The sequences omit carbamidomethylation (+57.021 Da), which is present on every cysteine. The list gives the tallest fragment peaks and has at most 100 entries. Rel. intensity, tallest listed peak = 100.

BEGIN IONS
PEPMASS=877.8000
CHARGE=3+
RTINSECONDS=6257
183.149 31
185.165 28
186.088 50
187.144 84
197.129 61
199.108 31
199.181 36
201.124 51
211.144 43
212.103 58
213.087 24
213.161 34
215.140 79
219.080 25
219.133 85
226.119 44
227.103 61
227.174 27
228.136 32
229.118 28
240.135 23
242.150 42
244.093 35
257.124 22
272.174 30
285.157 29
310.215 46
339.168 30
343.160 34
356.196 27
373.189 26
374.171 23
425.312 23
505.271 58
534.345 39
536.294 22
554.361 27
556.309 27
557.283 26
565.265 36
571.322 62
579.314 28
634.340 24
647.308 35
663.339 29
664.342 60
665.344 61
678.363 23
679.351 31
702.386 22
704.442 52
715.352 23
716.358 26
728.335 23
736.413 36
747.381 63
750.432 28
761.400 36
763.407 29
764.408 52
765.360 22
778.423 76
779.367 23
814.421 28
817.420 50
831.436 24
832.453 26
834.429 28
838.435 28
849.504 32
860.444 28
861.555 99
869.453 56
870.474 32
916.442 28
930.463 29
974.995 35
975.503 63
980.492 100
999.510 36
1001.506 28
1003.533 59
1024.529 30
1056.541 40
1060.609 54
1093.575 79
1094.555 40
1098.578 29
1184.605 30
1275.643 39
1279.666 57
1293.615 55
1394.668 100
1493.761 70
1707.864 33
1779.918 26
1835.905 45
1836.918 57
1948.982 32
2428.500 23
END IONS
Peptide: ITIANAVIGADVVDWLYTHVEGFK
Confidence in the match: 99%
Also possible: n/a
Mods: none | Monoisotopic mass: 2630.3744 Da | Precursor mass error: +1.4 ppm | Explained intensity: 32% | Backbone bonds with an ion: 12 of 23 | Measured neutral mass: 2630.378 Da | Order not shown by the fragments: I1-T2, I3-A6, G9-A10, D11-V12, T18-H19, V20-K24
Marked peaks: 579.314 y5; 817.420 y7; 980.492 y8; 1093.575 y9; 1279.666 y10; 1394.668 y11; 1493.761 y12; 747.381 y12^2; 1707.864 y14; 1835.905 y16; 1948.982 y17; 974.995 y17^2; 1024.529 y18^2; 215.140 b2; 197.129 b2-H2O; 310.215 b3-H2O; 187.144 a2; 242.150 internal IGA; 244.093 internal GAD; 257.124 internal ANA; 285.157 internal NAV; 343.160 internal GADV; 356.196 internal ANAV; 975.503 y17^2 13C; 1836.918 y16 13C

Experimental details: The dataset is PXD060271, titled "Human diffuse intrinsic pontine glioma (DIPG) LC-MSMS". The biological material was derived from Homo sapiens. Enzymatic digestion was performed using trypsin. MS instrument: Q Exactive HF | fragmentation: HCD.